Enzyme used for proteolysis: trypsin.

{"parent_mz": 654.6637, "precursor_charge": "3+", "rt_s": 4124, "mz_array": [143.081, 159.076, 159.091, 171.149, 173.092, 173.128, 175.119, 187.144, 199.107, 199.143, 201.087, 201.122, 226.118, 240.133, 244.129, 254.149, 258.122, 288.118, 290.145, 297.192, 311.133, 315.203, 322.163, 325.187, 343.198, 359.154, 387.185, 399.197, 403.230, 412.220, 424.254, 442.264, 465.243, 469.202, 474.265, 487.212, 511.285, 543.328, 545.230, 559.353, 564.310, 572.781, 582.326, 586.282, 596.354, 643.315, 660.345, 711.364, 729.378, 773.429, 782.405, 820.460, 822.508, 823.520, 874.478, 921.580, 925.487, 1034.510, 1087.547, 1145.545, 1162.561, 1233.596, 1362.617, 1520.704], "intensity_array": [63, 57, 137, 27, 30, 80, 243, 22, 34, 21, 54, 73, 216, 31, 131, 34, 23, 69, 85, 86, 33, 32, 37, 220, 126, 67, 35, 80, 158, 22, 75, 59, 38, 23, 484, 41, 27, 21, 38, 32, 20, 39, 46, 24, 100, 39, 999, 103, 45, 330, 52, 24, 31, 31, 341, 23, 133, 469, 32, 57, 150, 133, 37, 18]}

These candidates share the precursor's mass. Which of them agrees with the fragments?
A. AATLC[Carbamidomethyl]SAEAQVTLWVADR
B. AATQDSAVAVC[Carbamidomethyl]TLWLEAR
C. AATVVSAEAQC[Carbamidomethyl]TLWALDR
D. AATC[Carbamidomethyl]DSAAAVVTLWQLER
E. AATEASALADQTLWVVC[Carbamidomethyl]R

C - AATVVSAEAQC[Carbamidomethyl]TLWALDR. The b and y ions that match come to 4 for A, 4 for B, 16 for C, 3 for D and 3 for E.

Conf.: 99%
Explained peaks:
175.12,y1
290.15,y2
403.23,y3
474.27,y4
660.35,y5
773.43,y6
874.48,y7
1034.51,y8
1162.56,y9
1233.60,y10
1520.70,y13
143.08,b2
244.13,b3
343.20,b4
442.26,b5
729.38,b8
643.32,y5-NH3
322.16,y5-NH3++
1145.55,y9-NH3
572.78,y9-H2O++
226.12,b3-H2O
325.19,b4-H2O
424.25,b5-H2O
511.29,b6-H2O
582.33,b7-H2O
711.36,b8-H2O
782.41,b9-H2O
315.20,a4
159.08,internal SA
171.15,internal VV-CO
173.09,internal AT
173.13,internal TV-CO
199.14,internal VV
201.09,internal AE
201.12,internal TV
258.12,internal WA
288.12,internal SAE
359.15,internal SAEA
387.19,internal VSAE
159.09,imm. W